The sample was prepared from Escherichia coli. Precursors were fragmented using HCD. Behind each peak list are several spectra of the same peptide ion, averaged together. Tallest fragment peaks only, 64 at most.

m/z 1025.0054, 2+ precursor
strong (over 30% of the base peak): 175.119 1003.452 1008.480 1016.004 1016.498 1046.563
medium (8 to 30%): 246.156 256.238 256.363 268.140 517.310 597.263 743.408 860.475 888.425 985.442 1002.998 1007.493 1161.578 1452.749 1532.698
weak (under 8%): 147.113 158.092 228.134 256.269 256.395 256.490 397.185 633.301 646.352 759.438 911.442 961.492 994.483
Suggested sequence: Q(pyro)REAEYKDWTIEQITR
Conf.: almost certain, 99%
Not ruled out: -
Modified residues: cyclisation to pyroglutamate on Q1 | Calculated mass: 2047.9963 Da | Intensity explained: 71% | Protein: Tryptophanase (tnaA, P0A853) | Location: 240-255 | Organism: Escherichia coli | Residues whose order the peaks leave open: Q1-R2, A4-E5, Y6-K7, Q13-T15
Peak annotations: 175.119: y1, 517.310: y4, 646.352: y5, 759.438: y6, 860.475: y7, 1046.563: y8, 1161.578: y9, 1452.749: y11, 268.140: b2, 397.185: b3, 597.263: b5, 888.425: b7, 1003.452: b8, 1532.698: b12, 158.092: y1-NH3, 985.442: b8-H2O, 1016.004: prec-H2O++, 1016.498: prec-NH3++